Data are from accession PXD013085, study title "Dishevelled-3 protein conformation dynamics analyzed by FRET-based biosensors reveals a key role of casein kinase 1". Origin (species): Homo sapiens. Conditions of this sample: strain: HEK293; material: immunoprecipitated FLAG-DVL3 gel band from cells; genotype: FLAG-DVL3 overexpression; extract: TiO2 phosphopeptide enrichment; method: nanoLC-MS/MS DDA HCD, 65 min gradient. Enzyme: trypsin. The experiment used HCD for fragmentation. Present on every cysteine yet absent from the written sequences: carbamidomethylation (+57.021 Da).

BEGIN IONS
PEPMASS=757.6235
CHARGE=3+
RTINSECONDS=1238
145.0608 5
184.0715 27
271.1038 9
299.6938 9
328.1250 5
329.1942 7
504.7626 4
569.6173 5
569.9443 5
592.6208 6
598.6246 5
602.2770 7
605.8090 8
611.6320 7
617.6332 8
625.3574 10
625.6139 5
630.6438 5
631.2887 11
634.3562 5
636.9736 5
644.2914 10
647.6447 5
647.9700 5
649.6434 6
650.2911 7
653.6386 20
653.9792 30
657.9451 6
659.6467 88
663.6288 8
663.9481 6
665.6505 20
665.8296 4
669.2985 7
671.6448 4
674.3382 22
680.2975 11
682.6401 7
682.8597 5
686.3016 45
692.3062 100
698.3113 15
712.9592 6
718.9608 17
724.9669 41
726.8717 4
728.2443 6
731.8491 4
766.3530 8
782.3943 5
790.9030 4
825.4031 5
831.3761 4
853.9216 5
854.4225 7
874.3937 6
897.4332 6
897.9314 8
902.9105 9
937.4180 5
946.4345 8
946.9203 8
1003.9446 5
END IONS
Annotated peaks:
| m/z | ion |
|---|---|
| 329.19 | y3 |
| 299.69 | y5^2 |
| 504.76 | y8^2 |
| 605.81 | y10^2 |
| 674.34 | y11^2 |
| 731.85 | y12^2 |
| 663.95 | y17^3 |
| 665.83 | y11-NH3^2 |
| 682.86 | y12-H3PO4^2 |
| 790.90 | y14-H3PO4^2 |
| 831.38 | y14-NH3^2 |
| 874.39 | y15-H3PO4^2 |
| 902.91 | y16-H3PO4^2 |
| 946.43 | y17-H3PO4^2 |
| 184.07 | b3-H3PO4 |
| 271.10 | b4-H3PO4 |
| 328.13 | b5-H3PO4 |
| 724.97 | precursor-H3PO4^3 |
Candidate peptides:
#1 S(+79.97)GGSGS(+79.97)ESDHTTRSS(+79.97)LRGPR (outside chance, 20%)
#2 S(+79.97)GGSGS(+79.97)ESDHTTRS(+79.97)SLRGPR (outside chance, 15%)
#3 SGGS(+79.97)GS(+79.97)ESDHTTRSS(+79.97)LRGPR (outside chance, 10%)
#4 S(+79.97)GGSGSES(+79.97)DHTTRSS(+79.97)LRGPR (outside chance, 10%)
Localization is not certain.
Measured neutral mass: 2269.849 Da